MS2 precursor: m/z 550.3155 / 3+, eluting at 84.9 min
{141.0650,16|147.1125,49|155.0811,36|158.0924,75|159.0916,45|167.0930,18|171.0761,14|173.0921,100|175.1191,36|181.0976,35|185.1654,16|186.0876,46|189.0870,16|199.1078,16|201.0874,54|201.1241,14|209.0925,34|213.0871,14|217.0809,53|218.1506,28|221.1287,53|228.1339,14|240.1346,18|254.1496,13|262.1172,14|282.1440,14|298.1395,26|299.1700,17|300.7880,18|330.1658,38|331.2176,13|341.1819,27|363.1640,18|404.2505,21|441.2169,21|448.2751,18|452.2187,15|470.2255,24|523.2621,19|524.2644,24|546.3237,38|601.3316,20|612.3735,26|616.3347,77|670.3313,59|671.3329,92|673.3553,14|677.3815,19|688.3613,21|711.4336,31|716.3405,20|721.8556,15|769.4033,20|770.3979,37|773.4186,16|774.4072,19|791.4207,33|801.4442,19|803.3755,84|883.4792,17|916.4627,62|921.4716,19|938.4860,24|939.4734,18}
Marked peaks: 147.1125 [y(1)], 448.2751 [y(4)], 601.3316 [b(11)^2+], 612.3735 [b(6)], 677.3815 [y(6)], 711.4336 [b(7)], 773.4186 [y(7)-H2O], 774.4072 [y(7)-NH3], 791.4207 [y(7)], 921.4716 [y(8)-NH3], 938.4860 [y(8)]
What it could be:
1. IKAEGIVFNTQSTIK: 90%
Mods: none
Formula: C74H125N19O23
Precursor mass error: +3.1 ppm
Neutral mass: 1647.925 Da
Order not shown by the fragments: I1-I6, T10-Q11, S12-I14

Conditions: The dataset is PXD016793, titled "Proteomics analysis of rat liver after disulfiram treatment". The sample is from Rattus norvegicus. Sample details: strain: Sprague-Dawley; material: liver; treatment: none (standard diet alone); dose: 0 mg/kg body weight; medium: standard diet; time: 12 weeks. Proteolysis was carried out with trypsin. Fragmentation was carried out by HCD, with Q Exactive as the instrument.